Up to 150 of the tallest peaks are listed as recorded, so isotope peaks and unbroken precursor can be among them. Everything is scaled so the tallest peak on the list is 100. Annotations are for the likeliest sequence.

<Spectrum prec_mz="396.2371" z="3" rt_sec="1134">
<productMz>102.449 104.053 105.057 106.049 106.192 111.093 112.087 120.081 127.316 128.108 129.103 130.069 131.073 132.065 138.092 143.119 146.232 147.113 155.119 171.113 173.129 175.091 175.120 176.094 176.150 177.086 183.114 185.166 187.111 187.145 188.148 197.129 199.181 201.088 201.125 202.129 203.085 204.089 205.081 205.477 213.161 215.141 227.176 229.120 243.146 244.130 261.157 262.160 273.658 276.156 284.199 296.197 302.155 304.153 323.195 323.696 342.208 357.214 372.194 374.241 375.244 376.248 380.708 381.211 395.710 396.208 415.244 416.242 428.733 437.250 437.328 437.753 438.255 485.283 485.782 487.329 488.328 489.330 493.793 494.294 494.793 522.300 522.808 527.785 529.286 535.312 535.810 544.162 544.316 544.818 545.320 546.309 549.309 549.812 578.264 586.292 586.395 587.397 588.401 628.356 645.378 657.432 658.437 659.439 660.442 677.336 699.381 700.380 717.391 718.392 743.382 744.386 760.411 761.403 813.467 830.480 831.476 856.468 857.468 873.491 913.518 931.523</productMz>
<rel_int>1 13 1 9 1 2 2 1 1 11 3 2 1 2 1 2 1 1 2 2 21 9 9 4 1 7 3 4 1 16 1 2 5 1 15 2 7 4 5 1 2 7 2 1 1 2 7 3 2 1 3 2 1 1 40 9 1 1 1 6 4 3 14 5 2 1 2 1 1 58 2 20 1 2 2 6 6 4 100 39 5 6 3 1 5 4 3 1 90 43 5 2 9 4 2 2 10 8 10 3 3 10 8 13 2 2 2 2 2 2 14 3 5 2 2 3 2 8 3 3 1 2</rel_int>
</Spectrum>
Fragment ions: y1 175.120, y4 546.309, y4 2+ 273.658, y5 645.378, y5 2+ 323.195, y6 760.411, y6 2+ 380.708, y7 873.491, y7 2+ 437.250, y8 2+ 493.793, y9 2+ 544.316, b2 201.125, b8 856.468, y3-NH3 415.244, y4-NH3 529.286, y5-NH3 628.356, y6-NH3 743.382, y6-NH3 2+ 372.194, y7-NH3 2+ 428.733, y8-NH3 2+ 485.283, y9-H2O 2+ 535.312, b2-H2O 183.114, b3-H2O 296.197, a2 173.129, int(TI-CO) 187.145, int(TI-H2O) 197.129, int(IL-CO) 199.181, int(TI) 215.141, int(IL) 227.176, int(LD) 229.120, imm(R-NH3) 112.087, int(TI-CO) iso1 188.148, b2 iso1 202.129, y5 2+ iso1 323.696, y6 2+ iso1 381.211, y7 2+ iso1 437.753, y7 2+ iso2 438.255, y8-NH3 2+ iso1 485.782, y8 2+ iso1 494.294, y8 2+ iso2 494.793, y9-H2O 2+ iso1 535.810, y9 2+ iso1 544.818, y9 2+ iso2 545.320, y6-NH3 iso1 744.386, b8 iso1 857.468
Peptide call: VTILDVNTRR [0.99]
Mods: none | Calculated monoisotopic mass: 1185.6830 Da | Bond coverage: 8 of 9 | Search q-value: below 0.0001 | Protein: Alanine dehydrogenase (ald, Q6LX40) | Residues: 194-203 | Taxon: Methanococcus maripaludis | Observed mass: 1185.689 Da

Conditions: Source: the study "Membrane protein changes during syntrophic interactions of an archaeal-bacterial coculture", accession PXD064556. The study's record names Nitratidesulfovibrio vulgaris str. Hildenborough and Methanococcus maripaludis S2. The sample: material: whole cells; medium: CCMA medium, anaerobic, 37 °C; time: stationary phase. Digestion of the proteins employed trypsin. Instrument: Orbitrap Exploris 480, HCD.